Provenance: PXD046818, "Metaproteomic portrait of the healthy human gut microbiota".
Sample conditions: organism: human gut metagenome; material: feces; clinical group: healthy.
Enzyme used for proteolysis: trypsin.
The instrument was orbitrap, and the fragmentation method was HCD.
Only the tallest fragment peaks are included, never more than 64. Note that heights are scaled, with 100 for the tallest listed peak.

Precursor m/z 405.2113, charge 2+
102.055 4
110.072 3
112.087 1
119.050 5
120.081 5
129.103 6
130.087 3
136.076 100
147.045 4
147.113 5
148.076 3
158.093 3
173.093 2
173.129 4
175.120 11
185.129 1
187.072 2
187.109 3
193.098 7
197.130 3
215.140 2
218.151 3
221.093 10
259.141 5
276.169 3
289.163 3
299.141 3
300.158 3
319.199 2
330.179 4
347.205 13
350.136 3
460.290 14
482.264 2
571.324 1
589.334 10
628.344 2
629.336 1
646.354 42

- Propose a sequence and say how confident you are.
  YGEIATR (prob. 0.99)

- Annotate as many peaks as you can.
  102.06 is imm(E); 112.09 is imm(R-NH3); 136.08 is imm(Y); 158.09 is y1-NH3; 173.09 is internal AT; 175.12 is y1; 185.13 is internal IA; 187.07 is internal GE; 193.10 is a2; 221.09 is b2; 259.14 is y2-NH3; 276.17 is y2; 300.16 is internal GEI; 330.18 is y3-NH3; 347.21 is y3; 350.14 is b3; 460.29 is y4; 571.32 is y5-H2O; 589.33 is y5; 628.34 is y6-H2O; 646.35 is y6

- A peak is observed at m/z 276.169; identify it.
  The signal at m/z 276.169 is annotated y2: the last 2 residues (TR), charge 1+.

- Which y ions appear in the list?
  y1, y2, y3, y4, y5 and y6.

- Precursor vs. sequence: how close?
  We calculate m/z 405.2112, so the error is +0.2 ppm.

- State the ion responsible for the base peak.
  The peak at m/z 136.076 is assigned to imm(Y), which represents the immonium ion of tyrosine.